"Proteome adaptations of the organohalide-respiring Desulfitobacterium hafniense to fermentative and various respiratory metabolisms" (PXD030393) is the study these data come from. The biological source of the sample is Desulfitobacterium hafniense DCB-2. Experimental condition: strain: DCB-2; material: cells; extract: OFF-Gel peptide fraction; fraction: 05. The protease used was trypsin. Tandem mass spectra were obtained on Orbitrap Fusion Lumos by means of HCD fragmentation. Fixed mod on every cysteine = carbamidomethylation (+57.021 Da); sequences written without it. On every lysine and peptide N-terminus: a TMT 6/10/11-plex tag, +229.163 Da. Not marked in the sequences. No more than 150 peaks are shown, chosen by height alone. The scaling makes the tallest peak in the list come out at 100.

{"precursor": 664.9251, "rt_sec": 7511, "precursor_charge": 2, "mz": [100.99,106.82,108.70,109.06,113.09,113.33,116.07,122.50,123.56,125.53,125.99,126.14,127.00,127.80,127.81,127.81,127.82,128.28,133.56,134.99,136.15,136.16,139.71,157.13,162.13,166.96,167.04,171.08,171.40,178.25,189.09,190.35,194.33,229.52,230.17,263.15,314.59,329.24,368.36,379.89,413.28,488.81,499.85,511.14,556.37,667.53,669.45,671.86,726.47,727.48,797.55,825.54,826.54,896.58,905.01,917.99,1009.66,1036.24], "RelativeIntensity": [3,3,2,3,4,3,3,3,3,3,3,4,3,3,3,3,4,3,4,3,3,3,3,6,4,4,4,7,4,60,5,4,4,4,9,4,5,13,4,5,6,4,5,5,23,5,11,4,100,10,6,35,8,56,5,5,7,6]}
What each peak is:
b1 329.24
b4 556.37
b5 669.45
b6 726.47
b7 825.54
b8 896.58
b9 1009.66
y2-H2O 189.09
a7 797.55
intact tag 230.17
b6 isotope 727.48
b7 isotope 826.54
Top hit: VLGGLGVAILST
Assignment confidence: 99%
Molecular formula: C58[13C]4H110N13[15N]O17 | Precursor error: +5.9 ppm | Matched intensity: 54% | Bonds covered: 7 of 11 | Taxon: Desulfitobacterium hafniense | Precursor neutral mass: 1327.836 Da | Specificity: one end was not made by the enzyme